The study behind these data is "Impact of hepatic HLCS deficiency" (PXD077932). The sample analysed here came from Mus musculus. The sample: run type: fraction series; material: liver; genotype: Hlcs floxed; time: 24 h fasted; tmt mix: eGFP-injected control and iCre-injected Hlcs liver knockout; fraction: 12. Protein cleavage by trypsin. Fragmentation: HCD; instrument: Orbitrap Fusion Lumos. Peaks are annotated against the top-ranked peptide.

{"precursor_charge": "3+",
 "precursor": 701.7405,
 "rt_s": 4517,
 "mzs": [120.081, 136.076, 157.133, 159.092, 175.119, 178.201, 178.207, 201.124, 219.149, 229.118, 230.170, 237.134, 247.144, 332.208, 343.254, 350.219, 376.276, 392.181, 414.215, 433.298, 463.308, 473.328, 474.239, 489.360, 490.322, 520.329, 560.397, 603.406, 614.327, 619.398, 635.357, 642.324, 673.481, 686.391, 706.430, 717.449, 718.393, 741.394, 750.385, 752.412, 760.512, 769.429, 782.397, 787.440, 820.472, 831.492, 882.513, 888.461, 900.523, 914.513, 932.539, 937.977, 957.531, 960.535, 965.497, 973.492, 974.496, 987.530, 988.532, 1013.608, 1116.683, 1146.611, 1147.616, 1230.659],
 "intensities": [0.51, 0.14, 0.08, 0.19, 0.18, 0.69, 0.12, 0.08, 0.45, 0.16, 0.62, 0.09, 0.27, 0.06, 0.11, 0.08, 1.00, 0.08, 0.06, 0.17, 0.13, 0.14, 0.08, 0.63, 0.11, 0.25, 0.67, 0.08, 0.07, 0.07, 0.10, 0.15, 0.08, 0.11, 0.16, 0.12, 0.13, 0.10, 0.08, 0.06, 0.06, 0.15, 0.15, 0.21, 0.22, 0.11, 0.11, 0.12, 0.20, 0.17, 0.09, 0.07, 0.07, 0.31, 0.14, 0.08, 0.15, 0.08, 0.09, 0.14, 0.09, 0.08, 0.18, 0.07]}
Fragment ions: y1+ = 376.276, y2+ = 489.360, y3+ = 560.397, y4+ = 673.481, y5+ = 760.512, y8+ = 1116.683, b2+ = 247.144, b7+ = 888.461, b8+ = 987.530, a2+ = 219.149, IHV internal = 350.219, VEY internal = 392.181, YIH internal = 414.215, immonium F = 120.081, immonium Y = 136.076, cleaved tag = 230.170, b8+ isotope = 988.532
Leading candidate: VFVEYIHVLENSLALK(tmt), probability 99%
Elemental formula: C97[13C]4H160N21[15N]O26
Theoretical neutral mass: 2102.1979 Da
Mass error: +0.9 ppm
Backbone bonds with an ion: 8 of 15
Protein: Major urinary protein 20 (Mup20, Q5FW60)
Position in protein: 59-74
Taxon: Mus musculus
Residues the ladder does not order: V1-F2, V3-H7, L9-N11